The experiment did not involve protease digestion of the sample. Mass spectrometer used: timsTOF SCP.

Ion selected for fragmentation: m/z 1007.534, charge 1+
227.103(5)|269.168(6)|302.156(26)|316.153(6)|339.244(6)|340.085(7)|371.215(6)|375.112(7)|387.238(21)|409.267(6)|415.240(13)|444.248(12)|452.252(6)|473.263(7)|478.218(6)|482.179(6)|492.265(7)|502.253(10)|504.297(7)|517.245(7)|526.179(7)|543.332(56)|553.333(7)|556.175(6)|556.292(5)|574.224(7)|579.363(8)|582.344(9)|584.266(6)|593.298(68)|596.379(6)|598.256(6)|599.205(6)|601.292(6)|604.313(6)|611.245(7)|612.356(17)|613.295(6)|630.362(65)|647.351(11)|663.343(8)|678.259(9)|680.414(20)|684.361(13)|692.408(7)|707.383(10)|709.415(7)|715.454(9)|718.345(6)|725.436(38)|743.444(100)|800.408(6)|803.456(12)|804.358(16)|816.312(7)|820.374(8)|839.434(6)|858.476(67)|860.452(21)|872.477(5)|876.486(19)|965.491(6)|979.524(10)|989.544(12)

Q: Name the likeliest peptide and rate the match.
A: FGPIKSIDM, probability 99%

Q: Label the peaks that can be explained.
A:
- b3, 302.156
- SID internal, 316.153
- PIK internal, 339.244
- a4, 387.238
- b4, 415.240
- KSID internal, 444.248
- b5, 543.332
- y5, 593.298
- b6-H2O, 612.356
- b6, 630.362
- a7, 715.454
- b7-H2O, 725.436
- b7, 743.444
- y7, 803.456
- b8, 858.476
- y8, 860.452
- parent-H2O, 989.544